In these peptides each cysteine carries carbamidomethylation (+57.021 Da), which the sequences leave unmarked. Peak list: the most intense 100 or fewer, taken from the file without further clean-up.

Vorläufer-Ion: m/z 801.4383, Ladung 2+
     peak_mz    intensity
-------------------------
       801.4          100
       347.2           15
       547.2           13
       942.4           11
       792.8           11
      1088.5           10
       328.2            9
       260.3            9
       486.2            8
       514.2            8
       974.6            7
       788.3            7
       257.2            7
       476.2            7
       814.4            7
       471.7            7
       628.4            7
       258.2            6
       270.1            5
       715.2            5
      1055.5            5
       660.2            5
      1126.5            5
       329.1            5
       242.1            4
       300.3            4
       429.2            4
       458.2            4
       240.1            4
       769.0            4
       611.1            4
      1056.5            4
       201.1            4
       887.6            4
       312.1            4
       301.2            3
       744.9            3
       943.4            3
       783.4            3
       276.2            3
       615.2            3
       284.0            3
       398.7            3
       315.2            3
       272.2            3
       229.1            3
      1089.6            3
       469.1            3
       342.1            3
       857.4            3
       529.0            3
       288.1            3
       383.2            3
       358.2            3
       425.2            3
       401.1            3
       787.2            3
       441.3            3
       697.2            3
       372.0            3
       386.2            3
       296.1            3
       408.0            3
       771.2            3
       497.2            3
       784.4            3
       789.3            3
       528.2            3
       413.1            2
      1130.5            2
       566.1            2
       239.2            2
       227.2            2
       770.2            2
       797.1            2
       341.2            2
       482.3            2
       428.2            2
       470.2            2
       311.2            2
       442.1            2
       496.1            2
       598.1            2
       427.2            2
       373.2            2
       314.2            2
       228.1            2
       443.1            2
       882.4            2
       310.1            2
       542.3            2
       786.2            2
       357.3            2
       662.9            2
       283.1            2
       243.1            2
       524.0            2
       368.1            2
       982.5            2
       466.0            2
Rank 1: KGAAWNSVQIAESLK
Confidence in the match: 99%
Modifications: none
Theoretical neutral mass: 1600.8573 Da
Precursor error: +3.0 ppm
Cleavages seen: 11 of 14
Protein match: Aspartate-semialdehyde dehydrogenase (asd, Q04797)
Neutral mass: 1600.862 Da
Residues whose order the peaks leave open: K1-A3, L14-K15
Ions assigned: y2 260.3, y3 347.2, y4 476.2, y5 547.2, y6 660.2, y7 788.3, y8 887.6, y9 974.6, y10 1088.5, b3 257.2, b4 328.2, b5 514.2, b6 628.4, b7 715.2, b8 814.4, b9 942.4, b9++ 471.7, b10 1055.5, b11 1126.5, y2-H2O 242.1, b3-H2O 239.2, b3-NH3 240.1, b4-H2O 310.1, b4-NH3 311.2, b5-H2O 496.1, b5-NH3 497.2, b6-NH3 611.1, b7-H2O 697.2, a3 229.1, a4 300.3, y7 iso1 789.3, b9 iso1 943.4, b10 iso1 1056.5, y10 iso1 1089.6

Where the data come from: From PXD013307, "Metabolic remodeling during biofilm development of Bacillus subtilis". This one is from Bacillus subtilis subsp. subtilis NCIB 3610 = ATCC 6051 = DSM 10. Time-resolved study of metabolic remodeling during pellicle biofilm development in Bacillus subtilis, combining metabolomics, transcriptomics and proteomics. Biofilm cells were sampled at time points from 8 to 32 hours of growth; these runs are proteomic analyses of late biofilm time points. Recorded for this sample: strain: NCIB 3610; material: pellicle biofilm cells; time: 28 h. Protease used: trypsin. The method of fragmentation was HCD. Fragment m/z values are accurate only to about 0.5.